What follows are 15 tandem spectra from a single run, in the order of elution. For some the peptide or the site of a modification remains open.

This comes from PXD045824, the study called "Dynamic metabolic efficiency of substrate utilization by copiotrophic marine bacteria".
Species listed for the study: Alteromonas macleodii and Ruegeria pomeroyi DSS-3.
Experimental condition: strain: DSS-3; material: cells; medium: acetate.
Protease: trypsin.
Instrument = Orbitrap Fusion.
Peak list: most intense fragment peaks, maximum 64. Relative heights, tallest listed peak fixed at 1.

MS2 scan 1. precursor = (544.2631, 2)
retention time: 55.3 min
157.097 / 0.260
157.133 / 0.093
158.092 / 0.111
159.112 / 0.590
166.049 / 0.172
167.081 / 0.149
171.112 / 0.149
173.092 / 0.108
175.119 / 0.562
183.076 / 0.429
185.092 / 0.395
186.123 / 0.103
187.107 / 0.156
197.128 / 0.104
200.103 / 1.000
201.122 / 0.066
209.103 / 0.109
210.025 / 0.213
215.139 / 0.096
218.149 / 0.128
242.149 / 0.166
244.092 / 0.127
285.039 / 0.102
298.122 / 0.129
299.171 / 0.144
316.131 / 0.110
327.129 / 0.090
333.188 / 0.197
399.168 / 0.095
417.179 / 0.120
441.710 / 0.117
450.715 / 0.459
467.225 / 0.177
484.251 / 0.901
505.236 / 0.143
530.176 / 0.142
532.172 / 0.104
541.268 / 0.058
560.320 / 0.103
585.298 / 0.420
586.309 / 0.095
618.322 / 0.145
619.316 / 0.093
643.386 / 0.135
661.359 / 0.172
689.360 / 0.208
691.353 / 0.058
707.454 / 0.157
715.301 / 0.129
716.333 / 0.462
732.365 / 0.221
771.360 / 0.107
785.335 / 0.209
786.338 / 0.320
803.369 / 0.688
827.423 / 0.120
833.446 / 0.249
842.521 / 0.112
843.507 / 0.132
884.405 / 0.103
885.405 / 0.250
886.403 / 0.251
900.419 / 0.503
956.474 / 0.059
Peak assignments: none made
Match: unknown

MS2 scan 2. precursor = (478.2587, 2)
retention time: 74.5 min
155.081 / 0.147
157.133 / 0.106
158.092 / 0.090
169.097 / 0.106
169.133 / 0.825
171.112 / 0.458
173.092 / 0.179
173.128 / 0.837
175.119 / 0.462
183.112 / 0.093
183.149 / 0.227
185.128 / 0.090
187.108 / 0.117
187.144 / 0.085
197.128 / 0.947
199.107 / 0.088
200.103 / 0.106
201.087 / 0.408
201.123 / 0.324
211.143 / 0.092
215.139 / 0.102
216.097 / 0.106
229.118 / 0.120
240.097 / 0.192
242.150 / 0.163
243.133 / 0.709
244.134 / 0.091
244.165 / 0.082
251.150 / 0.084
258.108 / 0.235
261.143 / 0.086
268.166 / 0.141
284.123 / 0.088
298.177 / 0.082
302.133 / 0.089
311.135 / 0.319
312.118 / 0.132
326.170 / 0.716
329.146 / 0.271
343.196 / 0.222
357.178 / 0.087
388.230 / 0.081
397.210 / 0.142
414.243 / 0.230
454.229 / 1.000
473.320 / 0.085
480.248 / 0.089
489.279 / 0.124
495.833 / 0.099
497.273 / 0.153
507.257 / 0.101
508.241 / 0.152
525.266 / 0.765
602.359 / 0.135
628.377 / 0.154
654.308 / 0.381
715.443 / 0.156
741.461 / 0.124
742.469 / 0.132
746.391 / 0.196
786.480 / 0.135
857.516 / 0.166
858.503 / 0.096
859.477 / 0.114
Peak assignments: none made
Match: unknown

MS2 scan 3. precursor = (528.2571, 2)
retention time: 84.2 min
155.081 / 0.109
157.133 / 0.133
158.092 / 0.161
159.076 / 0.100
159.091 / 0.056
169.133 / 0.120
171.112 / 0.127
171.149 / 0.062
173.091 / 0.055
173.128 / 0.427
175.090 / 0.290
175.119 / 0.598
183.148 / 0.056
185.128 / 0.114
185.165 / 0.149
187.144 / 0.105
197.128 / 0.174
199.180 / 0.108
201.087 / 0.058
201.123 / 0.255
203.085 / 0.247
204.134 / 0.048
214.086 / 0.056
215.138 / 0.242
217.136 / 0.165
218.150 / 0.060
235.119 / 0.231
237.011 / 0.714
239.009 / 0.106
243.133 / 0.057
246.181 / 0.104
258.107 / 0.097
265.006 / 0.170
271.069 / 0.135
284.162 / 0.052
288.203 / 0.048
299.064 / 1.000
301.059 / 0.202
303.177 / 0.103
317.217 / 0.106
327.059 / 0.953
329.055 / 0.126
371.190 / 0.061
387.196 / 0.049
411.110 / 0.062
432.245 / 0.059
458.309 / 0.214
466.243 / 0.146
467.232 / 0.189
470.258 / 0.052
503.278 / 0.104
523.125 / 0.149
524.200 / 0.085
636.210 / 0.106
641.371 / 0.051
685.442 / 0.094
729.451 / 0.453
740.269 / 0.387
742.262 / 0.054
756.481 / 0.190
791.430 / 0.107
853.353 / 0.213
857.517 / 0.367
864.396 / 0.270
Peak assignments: none made
Match: none found

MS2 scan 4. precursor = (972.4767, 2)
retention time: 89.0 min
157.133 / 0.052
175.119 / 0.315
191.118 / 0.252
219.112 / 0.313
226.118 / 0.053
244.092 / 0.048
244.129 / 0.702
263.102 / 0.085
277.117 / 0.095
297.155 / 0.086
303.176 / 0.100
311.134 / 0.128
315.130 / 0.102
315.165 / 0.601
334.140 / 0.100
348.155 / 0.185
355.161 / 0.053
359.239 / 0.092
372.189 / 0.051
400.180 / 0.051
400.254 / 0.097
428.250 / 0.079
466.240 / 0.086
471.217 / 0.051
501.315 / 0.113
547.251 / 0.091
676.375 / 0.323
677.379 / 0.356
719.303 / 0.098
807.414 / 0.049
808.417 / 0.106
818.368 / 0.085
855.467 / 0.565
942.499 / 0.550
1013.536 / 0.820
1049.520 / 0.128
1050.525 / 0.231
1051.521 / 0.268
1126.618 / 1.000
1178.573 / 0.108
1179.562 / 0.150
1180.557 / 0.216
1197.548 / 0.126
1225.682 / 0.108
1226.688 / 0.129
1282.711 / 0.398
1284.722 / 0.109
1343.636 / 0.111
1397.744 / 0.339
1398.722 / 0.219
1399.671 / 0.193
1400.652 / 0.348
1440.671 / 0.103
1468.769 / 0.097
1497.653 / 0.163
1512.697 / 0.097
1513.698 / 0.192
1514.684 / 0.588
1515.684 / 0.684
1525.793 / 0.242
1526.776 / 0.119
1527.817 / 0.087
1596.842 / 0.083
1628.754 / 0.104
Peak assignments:
y1	175.12
y3	359.24
y7	677.38
y8	808.42
b9	1049.52
Match: QSNWYISGLSMGGFGALR, probability 30%; alternatively other, probability 70%

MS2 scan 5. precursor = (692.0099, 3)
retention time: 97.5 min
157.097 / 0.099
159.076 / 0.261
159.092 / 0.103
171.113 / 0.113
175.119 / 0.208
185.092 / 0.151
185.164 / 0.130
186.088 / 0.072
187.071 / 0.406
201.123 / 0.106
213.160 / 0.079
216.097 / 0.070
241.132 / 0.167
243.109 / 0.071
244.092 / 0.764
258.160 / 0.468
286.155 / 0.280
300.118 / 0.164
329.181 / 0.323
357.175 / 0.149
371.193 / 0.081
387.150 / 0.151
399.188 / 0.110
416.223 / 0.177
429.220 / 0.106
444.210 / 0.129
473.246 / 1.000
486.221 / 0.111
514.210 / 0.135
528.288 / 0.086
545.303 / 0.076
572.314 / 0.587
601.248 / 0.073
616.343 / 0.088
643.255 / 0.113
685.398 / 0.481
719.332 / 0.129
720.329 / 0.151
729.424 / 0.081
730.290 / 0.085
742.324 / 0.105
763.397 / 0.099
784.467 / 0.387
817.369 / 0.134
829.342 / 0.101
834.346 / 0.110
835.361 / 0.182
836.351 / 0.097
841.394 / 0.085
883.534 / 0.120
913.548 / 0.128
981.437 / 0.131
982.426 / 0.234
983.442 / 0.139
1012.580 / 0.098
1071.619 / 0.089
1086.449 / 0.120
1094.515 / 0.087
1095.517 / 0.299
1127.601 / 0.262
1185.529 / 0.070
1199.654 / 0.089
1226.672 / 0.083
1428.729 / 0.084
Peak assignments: none made
Match: no reliable match

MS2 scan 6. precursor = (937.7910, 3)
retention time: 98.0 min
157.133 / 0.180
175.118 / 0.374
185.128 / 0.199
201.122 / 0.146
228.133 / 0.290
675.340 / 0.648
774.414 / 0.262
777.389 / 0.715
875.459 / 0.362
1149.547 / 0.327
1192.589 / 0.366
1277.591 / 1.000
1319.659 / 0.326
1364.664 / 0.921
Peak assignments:
y1	175.12
SL internal	201.12
GAV internal	228.13
y6	675.34
y7	774.41
y8	875.46
y10	1149.55
y12	1277.59
Match: IHSLGAVEIGDDVEVGANC(cam)TVDNGTIR, probability 60%; alternatively other, probability 40%

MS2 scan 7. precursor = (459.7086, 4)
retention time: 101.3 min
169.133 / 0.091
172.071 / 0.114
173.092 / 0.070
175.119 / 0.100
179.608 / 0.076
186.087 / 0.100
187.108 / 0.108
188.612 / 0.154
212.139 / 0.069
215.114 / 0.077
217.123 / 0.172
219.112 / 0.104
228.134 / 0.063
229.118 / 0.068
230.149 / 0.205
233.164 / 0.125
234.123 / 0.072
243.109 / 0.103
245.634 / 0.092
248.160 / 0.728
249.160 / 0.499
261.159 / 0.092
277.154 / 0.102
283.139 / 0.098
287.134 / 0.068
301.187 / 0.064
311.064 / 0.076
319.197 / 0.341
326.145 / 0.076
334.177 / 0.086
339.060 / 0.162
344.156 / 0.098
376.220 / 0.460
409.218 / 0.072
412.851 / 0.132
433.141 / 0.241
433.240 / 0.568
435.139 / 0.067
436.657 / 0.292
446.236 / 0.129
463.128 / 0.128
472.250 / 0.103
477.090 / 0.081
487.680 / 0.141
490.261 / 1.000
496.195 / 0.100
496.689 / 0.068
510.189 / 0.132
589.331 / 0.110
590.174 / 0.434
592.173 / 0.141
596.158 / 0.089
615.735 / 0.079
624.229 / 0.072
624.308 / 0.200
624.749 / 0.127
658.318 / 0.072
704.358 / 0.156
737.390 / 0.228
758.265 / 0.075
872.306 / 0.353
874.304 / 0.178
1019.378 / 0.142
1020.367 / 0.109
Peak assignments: none made
Match: none found

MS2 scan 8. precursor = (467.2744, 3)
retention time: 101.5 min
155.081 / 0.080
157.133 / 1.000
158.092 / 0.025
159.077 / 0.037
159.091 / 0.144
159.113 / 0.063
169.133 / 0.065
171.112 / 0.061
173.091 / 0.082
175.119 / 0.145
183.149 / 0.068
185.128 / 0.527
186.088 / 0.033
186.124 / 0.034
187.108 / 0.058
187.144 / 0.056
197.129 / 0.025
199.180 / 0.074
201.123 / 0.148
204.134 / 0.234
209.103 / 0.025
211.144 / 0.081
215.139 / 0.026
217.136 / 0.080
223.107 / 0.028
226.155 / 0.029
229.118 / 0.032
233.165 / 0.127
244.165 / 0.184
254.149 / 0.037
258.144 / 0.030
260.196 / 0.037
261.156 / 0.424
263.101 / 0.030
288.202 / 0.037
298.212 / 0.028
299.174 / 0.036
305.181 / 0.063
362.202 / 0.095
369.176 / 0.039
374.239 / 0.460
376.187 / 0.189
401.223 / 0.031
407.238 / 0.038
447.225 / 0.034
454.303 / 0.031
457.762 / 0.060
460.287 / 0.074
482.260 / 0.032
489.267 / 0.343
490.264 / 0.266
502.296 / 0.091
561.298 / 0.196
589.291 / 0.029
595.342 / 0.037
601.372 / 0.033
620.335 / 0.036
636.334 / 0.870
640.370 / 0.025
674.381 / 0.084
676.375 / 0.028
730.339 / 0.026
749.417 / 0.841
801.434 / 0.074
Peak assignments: none made
Match: unidentified

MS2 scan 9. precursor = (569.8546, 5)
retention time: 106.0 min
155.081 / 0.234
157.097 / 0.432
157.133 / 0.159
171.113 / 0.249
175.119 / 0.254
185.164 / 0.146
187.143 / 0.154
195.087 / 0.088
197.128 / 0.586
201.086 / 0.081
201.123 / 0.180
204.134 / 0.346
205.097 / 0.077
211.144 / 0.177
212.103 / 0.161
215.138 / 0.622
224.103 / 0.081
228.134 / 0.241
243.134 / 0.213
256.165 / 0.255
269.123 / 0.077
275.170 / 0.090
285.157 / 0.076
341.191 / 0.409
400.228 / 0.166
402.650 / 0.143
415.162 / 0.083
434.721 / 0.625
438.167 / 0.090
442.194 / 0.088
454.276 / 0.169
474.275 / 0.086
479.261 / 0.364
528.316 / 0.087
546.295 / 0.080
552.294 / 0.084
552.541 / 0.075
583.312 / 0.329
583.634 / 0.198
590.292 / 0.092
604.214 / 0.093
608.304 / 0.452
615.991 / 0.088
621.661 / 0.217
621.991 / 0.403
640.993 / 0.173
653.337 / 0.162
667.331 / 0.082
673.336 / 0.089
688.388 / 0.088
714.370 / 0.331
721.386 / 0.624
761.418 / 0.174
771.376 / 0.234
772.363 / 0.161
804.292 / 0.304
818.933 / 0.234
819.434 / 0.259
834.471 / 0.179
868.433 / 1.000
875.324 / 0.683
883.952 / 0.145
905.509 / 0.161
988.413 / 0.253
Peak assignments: none made
Match: none found

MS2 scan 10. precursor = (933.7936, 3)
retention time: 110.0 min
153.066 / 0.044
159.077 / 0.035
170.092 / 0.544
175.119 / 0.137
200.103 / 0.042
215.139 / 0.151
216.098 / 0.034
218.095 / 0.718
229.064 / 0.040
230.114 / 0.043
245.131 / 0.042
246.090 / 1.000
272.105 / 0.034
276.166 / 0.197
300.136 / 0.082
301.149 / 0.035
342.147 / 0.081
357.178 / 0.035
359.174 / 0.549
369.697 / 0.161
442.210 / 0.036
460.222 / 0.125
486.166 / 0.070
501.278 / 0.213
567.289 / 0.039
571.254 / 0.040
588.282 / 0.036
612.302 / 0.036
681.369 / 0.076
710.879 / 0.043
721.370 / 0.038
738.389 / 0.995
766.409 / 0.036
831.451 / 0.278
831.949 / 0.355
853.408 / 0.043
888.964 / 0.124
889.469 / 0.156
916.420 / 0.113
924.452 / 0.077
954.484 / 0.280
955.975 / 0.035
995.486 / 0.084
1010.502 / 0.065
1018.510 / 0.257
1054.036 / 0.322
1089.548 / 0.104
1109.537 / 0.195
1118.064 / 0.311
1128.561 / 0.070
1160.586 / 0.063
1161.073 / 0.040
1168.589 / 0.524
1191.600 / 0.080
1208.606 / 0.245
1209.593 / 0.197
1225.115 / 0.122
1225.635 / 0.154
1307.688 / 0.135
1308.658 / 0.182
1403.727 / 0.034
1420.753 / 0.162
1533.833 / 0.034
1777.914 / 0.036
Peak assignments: none made
Match: unknown

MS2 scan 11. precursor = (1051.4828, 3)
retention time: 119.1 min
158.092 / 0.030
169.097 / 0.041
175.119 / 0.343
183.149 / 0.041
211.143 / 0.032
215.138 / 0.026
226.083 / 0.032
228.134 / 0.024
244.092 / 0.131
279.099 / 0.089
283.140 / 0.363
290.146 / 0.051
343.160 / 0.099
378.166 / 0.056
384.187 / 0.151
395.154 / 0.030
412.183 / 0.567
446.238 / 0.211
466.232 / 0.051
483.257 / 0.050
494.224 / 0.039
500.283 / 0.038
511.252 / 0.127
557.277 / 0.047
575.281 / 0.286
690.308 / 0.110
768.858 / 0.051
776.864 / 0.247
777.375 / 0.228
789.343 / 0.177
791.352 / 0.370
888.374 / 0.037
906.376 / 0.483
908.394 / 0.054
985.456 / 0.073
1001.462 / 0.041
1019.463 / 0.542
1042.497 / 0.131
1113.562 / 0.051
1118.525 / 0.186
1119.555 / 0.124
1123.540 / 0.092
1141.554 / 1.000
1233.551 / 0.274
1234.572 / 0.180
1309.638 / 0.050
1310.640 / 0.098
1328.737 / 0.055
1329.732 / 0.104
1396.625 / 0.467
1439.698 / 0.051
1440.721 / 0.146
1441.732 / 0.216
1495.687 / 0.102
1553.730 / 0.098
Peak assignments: none made
Match: not identified

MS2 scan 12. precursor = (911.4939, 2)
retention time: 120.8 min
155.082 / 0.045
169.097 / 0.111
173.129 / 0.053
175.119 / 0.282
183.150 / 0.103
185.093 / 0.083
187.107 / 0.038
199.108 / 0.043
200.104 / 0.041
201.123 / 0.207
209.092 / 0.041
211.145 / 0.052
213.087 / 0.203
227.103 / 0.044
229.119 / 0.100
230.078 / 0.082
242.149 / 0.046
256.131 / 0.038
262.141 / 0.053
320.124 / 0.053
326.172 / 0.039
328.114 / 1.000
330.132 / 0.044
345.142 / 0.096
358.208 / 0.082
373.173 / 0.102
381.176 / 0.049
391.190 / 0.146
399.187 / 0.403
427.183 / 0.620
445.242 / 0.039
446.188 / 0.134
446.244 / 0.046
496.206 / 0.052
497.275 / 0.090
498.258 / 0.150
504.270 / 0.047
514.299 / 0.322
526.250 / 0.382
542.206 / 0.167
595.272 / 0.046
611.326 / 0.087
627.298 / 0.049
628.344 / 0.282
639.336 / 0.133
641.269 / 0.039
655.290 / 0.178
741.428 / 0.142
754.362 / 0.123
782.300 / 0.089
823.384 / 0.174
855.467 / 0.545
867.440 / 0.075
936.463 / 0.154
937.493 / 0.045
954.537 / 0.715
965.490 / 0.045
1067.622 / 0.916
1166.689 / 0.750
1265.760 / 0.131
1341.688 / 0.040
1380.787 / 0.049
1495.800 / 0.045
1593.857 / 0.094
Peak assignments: none made
Match: unidentified

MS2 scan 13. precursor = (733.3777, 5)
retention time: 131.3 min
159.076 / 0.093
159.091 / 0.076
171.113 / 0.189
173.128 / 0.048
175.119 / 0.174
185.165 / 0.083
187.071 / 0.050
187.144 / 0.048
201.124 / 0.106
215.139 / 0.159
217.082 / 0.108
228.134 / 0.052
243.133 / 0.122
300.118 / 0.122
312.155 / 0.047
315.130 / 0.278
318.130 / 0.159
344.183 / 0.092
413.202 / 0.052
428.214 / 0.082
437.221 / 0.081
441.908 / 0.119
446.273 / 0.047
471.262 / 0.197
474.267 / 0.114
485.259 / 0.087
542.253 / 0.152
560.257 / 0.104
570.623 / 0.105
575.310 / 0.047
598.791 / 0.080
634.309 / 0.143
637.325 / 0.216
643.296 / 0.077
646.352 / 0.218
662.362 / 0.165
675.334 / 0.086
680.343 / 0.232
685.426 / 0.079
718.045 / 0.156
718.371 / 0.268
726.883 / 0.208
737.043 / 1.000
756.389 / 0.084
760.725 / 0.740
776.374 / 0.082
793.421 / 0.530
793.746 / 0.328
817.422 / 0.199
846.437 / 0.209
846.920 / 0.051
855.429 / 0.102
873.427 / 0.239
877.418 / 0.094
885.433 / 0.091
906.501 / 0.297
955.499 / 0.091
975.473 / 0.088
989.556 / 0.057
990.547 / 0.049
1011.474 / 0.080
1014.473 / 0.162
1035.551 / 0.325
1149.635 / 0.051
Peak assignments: none made
Match: no peptide assigned

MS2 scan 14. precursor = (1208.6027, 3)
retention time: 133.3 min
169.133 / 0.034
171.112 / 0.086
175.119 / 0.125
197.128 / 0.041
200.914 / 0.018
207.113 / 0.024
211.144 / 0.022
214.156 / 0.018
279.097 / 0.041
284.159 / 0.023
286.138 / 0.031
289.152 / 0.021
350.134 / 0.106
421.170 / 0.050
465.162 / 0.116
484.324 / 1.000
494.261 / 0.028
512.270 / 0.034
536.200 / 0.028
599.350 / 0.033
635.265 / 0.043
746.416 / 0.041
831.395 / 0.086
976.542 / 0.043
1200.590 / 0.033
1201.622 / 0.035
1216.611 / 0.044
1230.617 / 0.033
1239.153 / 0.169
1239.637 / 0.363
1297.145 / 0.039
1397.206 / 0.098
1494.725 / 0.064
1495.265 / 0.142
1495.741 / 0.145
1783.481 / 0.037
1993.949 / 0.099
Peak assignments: none made
Match: not identified

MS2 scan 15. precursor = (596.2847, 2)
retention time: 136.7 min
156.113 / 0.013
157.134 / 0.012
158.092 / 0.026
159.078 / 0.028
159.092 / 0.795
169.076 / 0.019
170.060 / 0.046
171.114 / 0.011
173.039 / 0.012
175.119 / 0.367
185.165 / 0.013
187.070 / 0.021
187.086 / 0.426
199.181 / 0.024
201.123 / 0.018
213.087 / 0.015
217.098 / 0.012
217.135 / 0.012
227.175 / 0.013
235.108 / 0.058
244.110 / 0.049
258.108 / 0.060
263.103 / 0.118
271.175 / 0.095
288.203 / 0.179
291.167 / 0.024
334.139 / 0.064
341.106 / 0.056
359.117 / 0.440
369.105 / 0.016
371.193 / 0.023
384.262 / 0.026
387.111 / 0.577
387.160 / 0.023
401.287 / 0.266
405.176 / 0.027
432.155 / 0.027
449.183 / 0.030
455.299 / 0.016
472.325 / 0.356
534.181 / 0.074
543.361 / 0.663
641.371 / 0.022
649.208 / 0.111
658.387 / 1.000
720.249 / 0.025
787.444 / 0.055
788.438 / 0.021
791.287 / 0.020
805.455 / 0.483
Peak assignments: none made
Match: unassigned